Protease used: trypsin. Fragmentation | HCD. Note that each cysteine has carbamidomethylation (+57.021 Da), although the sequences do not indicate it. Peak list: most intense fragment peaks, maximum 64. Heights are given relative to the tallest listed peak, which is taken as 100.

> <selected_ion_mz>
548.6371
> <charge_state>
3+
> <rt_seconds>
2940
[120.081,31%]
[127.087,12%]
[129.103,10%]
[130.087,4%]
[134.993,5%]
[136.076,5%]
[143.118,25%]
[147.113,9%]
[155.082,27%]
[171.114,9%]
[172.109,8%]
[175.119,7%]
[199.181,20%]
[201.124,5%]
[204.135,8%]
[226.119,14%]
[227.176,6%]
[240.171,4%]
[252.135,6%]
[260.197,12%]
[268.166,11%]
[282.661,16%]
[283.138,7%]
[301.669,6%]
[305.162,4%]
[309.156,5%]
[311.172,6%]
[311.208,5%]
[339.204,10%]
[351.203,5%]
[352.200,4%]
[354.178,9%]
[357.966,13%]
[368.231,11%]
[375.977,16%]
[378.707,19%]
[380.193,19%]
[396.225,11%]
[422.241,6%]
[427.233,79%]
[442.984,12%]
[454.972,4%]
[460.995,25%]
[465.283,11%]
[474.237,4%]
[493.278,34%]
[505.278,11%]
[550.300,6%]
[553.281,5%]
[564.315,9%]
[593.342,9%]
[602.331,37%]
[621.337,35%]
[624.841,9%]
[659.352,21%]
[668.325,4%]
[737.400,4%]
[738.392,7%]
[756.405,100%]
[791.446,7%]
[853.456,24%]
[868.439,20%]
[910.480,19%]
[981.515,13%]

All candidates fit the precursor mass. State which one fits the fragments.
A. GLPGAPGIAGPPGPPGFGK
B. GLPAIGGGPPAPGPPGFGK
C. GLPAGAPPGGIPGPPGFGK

Select A (GLPGAPGIAGPPGPPGFGK). Looking at matched b and y ions, we get 21 for A, 13 for B and 16 for C.

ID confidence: 0.99
Interpreted peaks: 120.081: F immonium | 127.087: internal-PG-CO | 129.103: y1-H2O | 130.087: y1-NH3 | 143.118: a2 | 147.113: y1 | 155.082: internal-PG | 171.114: b2 | 204.135: y2 | 226.119: internal-PGA | 240.171: a3 | 252.135: internal-GPP | 268.166: b3 | 283.138: internal-GAPG | 301.669: y6^2+ | 309.156: internal-GPPG | 339.204: internal-LPGA | 351.203: y3 | 368.231: a5 | 378.707: y8^2+ | 380.193: internal-PGAPG | 396.225: b5 | 427.233: y9^2+ | 465.283: a6 | 493.278: b6 | 505.278: y5 | 550.300: b7 | 553.281: internal-PGPPGF | 602.331: y6 | 624.841: y14^2+ | 659.352: y7 | 737.400: y17^2+ | 756.405: y8 | 791.446: b10 | 853.456: y9 | 910.480: y10 | 981.515: y11